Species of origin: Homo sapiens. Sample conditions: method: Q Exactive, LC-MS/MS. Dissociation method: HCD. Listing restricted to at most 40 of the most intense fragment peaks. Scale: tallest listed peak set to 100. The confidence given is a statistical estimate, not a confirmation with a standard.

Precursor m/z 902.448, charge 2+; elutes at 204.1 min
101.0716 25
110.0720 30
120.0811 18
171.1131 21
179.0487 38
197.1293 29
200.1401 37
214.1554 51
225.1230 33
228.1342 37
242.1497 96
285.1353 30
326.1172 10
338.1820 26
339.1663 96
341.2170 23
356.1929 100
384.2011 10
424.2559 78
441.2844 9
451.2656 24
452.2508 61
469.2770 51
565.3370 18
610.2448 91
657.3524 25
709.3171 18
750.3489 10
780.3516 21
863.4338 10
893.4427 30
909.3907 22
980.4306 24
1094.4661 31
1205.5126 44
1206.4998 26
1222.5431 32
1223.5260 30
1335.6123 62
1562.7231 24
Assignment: QLNIIQNAEAVHFFC[Carbamidomethyl]
Reliability: 99%
Also possible: nothing close
Modified residues: carbamidomethylation on C15
Intensity explained: 86%
Cleavages seen: 12 of 14
Protein match: 4-aminobutyrate aminotransferase, mitochondrial (ABAT, P80404)
Residues: 61-75
Protein's organism: Homo sapiens
Neutral mass: 1802.881 Da
Stretches of unproven order: Q1-L2, H12-F13
Matched peaks: 179.05 -> y_1, 326.12 -> y_2, 610.24 -> y_4, 709.32 -> y_5, 780.35 -> y_6, 909.39 -> y_7, 980.43 -> y_8, 1094.47 -> y_9, 1222.54 -> y_10, 1335.61 -> y_11, 242.15 -> b_2, 356.19 -> b_3, 469.28 -> b_4, 1205.51 -> y_10-NH3, 225.12 -> b_2-NH3, 338.18 -> b_3-H2O, 339.17 -> b_3-NH3, 451.27 -> b_4-H2O, 452.25 -> b_4-NH3, 565.34 -> b_5-NH3, 657.35 -> b_12-H2O²⁺, 101.07 -> a_1, 214.16 -> a_2, 441.28 -> a_4, 893.44 -> parent-H2O²⁺, 171.11 -> int(AV), 200.14 -> int(LN-CO), 228.13 -> int(LN), 285.14 -> int(HF), 341.22 -> int(LNI), 384.20 -> int(VHF), 110.07 -> imm(H), 120.08 -> imm(F)